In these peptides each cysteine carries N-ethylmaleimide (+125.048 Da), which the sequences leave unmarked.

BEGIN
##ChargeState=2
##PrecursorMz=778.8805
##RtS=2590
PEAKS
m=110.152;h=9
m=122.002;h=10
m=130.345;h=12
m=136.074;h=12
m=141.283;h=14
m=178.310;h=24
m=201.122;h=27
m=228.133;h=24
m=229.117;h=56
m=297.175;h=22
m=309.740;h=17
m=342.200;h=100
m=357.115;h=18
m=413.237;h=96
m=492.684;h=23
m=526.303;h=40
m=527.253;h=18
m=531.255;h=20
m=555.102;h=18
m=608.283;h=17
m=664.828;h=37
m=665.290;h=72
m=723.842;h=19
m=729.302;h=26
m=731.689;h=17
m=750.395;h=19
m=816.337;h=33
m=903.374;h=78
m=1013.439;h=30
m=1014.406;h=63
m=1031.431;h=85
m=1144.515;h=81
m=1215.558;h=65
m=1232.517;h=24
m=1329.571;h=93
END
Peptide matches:
* DLLAIQSSGGHSDEK	confident, 98%
PTMs: none; Formula: C64H105N19O26; Theoretical neutral mass: 1555.7478 Da; Mass error: -0.9 ppm; Explained intensity: 53%; Backbone bonds with an ion: 6 of 14; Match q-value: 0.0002; From protein: phenylalanine--tRNA ligase (FGENESH: predicted gene_2.491, A0A0K3CE56); Residues: 168-182; Species: Rhodotorula toruloides; Measured neutral mass: 1555.746 Da; Order not shown by the fragments: D1-L2, S8-K15
Identified fragments: 816.34 (y8) | 903.37 (y9) | 1031.43 (y10) | 1144.52 (y11) | 1215.56 (y12) | 608.28 (y12++) | 229.12 (b2) | 342.20 (b3) | 413.24 (b4) | 1014.41 (y10-NH3) | 201.12 (a2)

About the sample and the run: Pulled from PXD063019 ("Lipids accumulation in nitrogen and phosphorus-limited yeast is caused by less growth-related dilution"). The study's record names Yarrowia lipolytica and Rhodotorula toruloides. Protease: trypsin. Precursors were fragmented using HCD.